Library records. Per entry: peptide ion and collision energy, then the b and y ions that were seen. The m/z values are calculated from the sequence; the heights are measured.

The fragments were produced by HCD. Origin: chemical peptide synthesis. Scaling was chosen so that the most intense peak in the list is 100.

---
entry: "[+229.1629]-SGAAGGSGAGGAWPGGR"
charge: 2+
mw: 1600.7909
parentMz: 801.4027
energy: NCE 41
productMz: [175.119,232.140,289.162,317.202,374.224,386.215,445.261,516.298,572.294,573.319,630.341,643.331,700.353,717.373,757.374,774.394,828.411,845.431,885.433,902.453,959.474,972.465,1029.486,1030.511,1086.508,1157.545,1216.591,1228.582,1285.603]
i: [55,8,7,44,48,100,71,43,22,26,24,7,12,20,16,32,8,20,16,20,65,10,14,60,26,23,9,10,20]
label: ["y1","y2","y3","b1","b2","y4","b3","b4","y5","b5","b6","y6","y7","b7","y8","b8","y9","b9","y10","b10","b11","y11","y12","b12","y13","y14","b13","y15","y16"]

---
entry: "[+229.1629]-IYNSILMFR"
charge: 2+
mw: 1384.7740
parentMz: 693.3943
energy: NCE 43
productMz: [175.119,322.187,340.202,343.254,453.228,506.318,566.312,620.361,679.396,707.393,766.428,820.477,880.471,933.561,1043.534,1064.601]
i: [98,18,5,61,14,24,13,47,32,100,11,55,11,28,32,4]
label: ["y1","y2","y5²⁺","b1","y3","b2","y4","b3","y5","b4","y6","b5","y7","b6","y8","b7"]

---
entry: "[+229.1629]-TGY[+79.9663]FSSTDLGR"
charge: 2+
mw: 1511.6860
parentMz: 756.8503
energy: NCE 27
productMz: [175.119,232.140,331.218,345.224,388.239,460.251,561.299,631.269,648.331,778.337,865.369,882.432,952.401,1053.449,1168.476,1182.483,1281.560,1338.582]
i: [10,9,12,100,3,4,3,3,3,5,1,3,1,1,42,7,4,6]
label: ["y1","y2","b1","y3","b2","y4","y5","b3","y6","b4","b5","y8","b6","b7","b8","y10","b9","b10"]

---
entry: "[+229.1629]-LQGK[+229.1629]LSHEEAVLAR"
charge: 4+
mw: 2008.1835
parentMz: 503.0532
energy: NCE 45
productMz: [175.119,246.156,265.176,343.254,359.240,408.261,443.300,451.275,458.309,462.749,471.313,494.289,494.626,499.842,528.334,529.346,543.358,611.887,658.388,676.409,740.930,741.435,787.431,885.592,924.490,1011.522,1085.708,1124.606]
i: [62,16,1,28,29,5,100,7,22,1,16,6,3,61,15,94,93,11,39,4,2,2,28,5,6,5,1,2]
label: ["y1","y2","y5²⁺","b1","y3","b7³⁺","b4²⁺","b8³⁺","y4","y8²⁺","b2","b9³⁺","y11³⁺","b5²⁺","b3","y5","b6²⁺","b7²⁺","y6","b8²⁺","b9²⁺","y11²⁺","y7","b4","y8","y9","b6","y10"]

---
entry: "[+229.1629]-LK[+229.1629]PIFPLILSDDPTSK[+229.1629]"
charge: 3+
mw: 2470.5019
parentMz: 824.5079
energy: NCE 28
productMz: [331.208,343.254,350.760,376.276,388.721,455.828,463.308,489.751,529.362,546.293,564.355,577.889,602.835,634.431,661.408,690.973,700.512,707.903,747.515,776.435,781.437,791.031,848.544,891.462,906.058,910.649,954.584,978.494,1057.717,1091.578,1204.662,1267.854,1317.746,1380.938,1414.799,1494.022]
i: [18,2,6,7,3,9,8,1,47,5,7,9,3,78,77,100,6,9,54,18,3,21,18,16,40,4,1,33,10,19,5,3,1,3,5,1]
label: ["y4²⁺","b1","b2²⁺","y1","y5²⁺","b4²⁺","y2","y7²⁺","b5²⁺","y8²⁺","y3","b6²⁺","y9²⁺","b7²⁺","y4","b8²⁺","b2","y11²⁺","b9²⁺","y5","y12²⁺","b10²⁺","b11²⁺","y6","b12²⁺","b4","b13²⁺","y7","b5","y8","y9","b7","y10","b8","y11","b9"]

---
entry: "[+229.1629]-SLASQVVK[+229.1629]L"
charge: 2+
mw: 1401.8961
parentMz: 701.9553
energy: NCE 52
productMz: [317.202,430.286,489.360,501.323,588.355,687.497,716.414,815.482]
i: [100,43,11,34,24,1,20,4]
label: ["b1","b2","y2","b3","b4","y4","b5","b6"]

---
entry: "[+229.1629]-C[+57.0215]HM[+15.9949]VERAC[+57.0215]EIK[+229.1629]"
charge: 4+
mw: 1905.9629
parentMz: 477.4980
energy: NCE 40
productMz: [264.134,337.651,376.276,387.185,390.201,451.707,489.360,503.289,527.260,567.811,617.345,618.402,674.295,690.862,709.812,778.433,849.470]
i: [38,9,100,2,57,1,31,13,49,28,44,7,1,3,2,9,12]
label: ["b2²⁺","b3²⁺","y1","b4²⁺","b1","b5²⁺","y2","y6²⁺","b2","y7²⁺","y8²⁺","y3","b3","y9²⁺","b9²⁺","y4","y5"]

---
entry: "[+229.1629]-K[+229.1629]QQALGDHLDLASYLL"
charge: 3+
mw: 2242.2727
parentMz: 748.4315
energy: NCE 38
productMz: [245.186,294.218,422.276,457.795,514.337,542.848,587.428,600.361,668.891,725.433,782.946,839.488,875.007,1199.715]
i: [6,3,3,6,9,3,9,100,44,6,37,6,3,3]
label: ["y2","b1²⁺","b3²⁺","b4²⁺","b5²⁺","b6²⁺","b1","b7²⁺","b8²⁺","b9²⁺","b10²⁺","b11²⁺","b12²⁺","b7"]

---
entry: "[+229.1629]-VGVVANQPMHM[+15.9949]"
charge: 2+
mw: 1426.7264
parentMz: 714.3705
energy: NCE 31
productMz: [166.053,303.112,329.239,386.260,434.153,485.328,531.205,584.397,631.847,655.434,769.477,897.536,1125.629]
i: [28,100,34,19,6,54,53,59,12,43,50,96,23]
label: ["y1","y2","b1","b2","y3","b3","y4","b4","b10²⁺","b5","b6","b7","b9"]

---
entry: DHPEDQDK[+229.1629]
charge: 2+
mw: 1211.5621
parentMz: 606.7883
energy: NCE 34
productMz: [253.093,350.146,376.276,480.745,491.303,549.275,619.361,734.388,863.431,960.484]
i: [100,2,26,31,11,2,16,26,13,85]
label: ["b2","b3","y1","y6²⁺","y2","y7²⁺","y3","y4","y5","y6"]